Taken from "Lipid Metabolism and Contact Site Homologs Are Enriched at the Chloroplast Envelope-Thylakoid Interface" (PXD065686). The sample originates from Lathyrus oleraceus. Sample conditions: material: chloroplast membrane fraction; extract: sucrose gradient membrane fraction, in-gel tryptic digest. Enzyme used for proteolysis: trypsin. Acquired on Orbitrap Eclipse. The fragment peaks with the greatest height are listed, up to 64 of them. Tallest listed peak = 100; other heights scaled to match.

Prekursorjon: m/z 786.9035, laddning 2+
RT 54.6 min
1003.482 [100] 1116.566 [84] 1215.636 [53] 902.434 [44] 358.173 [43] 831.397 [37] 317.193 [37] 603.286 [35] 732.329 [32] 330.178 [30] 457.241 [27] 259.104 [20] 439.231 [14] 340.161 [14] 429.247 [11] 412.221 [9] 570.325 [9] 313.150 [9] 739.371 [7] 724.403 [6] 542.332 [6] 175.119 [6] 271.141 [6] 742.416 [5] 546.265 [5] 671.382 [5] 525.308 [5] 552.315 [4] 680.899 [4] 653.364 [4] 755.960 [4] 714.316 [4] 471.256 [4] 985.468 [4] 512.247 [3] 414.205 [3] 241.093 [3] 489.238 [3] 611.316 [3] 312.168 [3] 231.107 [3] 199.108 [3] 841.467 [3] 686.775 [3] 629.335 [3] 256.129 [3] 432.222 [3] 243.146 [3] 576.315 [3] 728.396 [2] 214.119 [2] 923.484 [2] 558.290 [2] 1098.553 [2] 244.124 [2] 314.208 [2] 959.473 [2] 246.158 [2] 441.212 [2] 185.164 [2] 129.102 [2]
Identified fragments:
* 175.119 = y1
* 246.158 = y2
* 317.193 = y3
* 432.222 = y4
* 489.238 = y5
* 546.265 = y6
* 603.286 = y7
* 732.329 = y8
* 831.397 = y9
* 902.434 = y10
* 1003.482 = y11
* 1116.566 = y12
* 1215.636 = y13
* 259.104 = b4
* 358.173 = b5
* 457.241 = b6
* 570.325 = b7
* 742.416 = b9
* 714.316 = y8-H2O
* 985.468 = y11-H2O
* 1098.553 = y12-H2O
* 241.093 = b4-H2O
* 340.161 = b5-H2O
* 439.231 = b6-H2O
* 552.315 = b7-H2O
* 653.364 = b8-H2O
* 724.403 = b9-H2O
* 231.107 = a4
* 330.178 = a5
* 429.247 = a6
* 542.332 = a7
* 214.119 = int(GGV)
* 271.141 = int(GGGV)
* 314.208 = int(VIT)
Best hit: SGGGVVITAVEGGGN(+0.98)AAR (confident)
Modified residues: deamidation on N15; Formula: C64H109N21O25; Calculated mass: 1571.7903 Da; Mass error: +1.3 ppm; Intensity explained: 87%; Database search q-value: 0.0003; Stretches of unproven order: S1-G4